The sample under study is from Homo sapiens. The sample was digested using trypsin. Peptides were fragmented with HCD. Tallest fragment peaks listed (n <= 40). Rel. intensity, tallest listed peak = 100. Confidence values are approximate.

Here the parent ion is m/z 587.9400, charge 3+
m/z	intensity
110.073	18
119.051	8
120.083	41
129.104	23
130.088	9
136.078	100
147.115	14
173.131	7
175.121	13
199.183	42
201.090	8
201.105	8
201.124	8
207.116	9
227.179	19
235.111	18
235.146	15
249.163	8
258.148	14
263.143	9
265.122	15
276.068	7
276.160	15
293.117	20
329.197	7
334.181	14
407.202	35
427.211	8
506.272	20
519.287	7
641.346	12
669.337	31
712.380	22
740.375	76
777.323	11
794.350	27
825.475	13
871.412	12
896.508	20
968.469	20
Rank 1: LLYEC(+57.02)N(+0.98)PMAYVMEK
Certainty: very high
Mods: carbamidomethylation on C5 and deamidation on N6
Calculated monoisotopic mass: 1760.7824 Da
Mass error: +9.0 ppm
Share of listed intensity explained: 75%
Cleavages seen: 10 of 13
Neutral mass: 1760.798 Da
Order not fixed by the main ion series: Y3-E4, C5-N6
Peaks accounted for: {"y1": 147.115, "y2": 276.160, "y3": 407.202, "y4": 506.272, "y5": 669.337, "y6": 740.375, "y7": 871.412, "y8": 968.469, "b2": 227.179, "b4": 519.287, "b6": 794.350, "y1-H2O": 129.104, "y1-NH3": 130.088, "y2-H2O": 258.148, "y7-H2O^2": 427.211, "b6-NH3": 777.323, "a2": 199.183, "AY-CO internal": 207.116, "AY internal": 235.111, "YV-CO internal": 235.146, "YV internal": 263.143, "YE-CO internal": 265.122, "C(+57.02)N(+0.98) internal": 276.068, "YE internal": 293.117, "AYV internal": 334.181, "imm(Y)": 136.078}